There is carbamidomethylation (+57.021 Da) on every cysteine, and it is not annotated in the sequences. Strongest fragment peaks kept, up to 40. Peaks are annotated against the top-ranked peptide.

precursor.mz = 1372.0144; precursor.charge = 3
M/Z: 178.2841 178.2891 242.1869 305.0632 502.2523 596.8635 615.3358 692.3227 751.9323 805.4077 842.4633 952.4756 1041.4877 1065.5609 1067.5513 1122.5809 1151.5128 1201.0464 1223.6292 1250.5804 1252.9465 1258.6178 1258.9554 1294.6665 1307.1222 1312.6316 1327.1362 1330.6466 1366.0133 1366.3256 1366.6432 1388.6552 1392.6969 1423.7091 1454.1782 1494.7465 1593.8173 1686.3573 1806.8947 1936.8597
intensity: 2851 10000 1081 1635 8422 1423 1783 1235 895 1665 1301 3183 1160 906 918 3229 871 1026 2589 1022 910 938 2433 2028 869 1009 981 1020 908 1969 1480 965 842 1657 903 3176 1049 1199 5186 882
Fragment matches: {"502.2523": "y4", "615.3358": "y5", "842.4633": "y7", "1312.6316": "b12-H2O", "1330.6466": "b12", "1366.0133": "precursor-NH3+++"}
Possible peptides:
1) AHWSTVYLDGSLPDSQIYYLVDASYQQAVNLLPEEK as its M+1 isotope, probability 45%
2) other, probability 55%

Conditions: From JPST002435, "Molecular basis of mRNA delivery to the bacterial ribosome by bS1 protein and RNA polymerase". organism=Escherichia coli. Recorded for this sample: fraction: peptide SEC fraction 5. For digestion, trypsin was used. Instrument used: Orbitrap Fusion Lumos. Fragmentation used: HCD.